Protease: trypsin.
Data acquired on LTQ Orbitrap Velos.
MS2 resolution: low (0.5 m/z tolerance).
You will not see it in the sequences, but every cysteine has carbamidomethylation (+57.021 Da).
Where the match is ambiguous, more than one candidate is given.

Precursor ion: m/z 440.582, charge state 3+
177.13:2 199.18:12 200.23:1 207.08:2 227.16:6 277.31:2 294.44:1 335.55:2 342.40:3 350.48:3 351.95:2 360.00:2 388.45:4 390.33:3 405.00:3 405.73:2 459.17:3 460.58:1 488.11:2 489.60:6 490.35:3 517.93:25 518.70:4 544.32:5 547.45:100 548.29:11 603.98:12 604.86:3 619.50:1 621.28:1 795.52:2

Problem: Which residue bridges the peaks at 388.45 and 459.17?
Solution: A difference of 70.72 is observed; it matches alanine (A), residue mass 71.04.

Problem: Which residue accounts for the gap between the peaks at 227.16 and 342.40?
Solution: Observed difference: 115.24. Matching residue: aspartate (D). Residue mass: 115.03.

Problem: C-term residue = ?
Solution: R, that is, arginine.

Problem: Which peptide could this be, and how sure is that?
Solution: LIDLYDKAGVGR
Reliability: very high

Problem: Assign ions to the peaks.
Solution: 199.18 is a2, 227.16 is b2, 342.40 is b3, 388.45 is y4, 459.17 is y5, 547.45 is y10++, 603.98 is y11++

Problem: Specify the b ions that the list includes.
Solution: b2 and b3.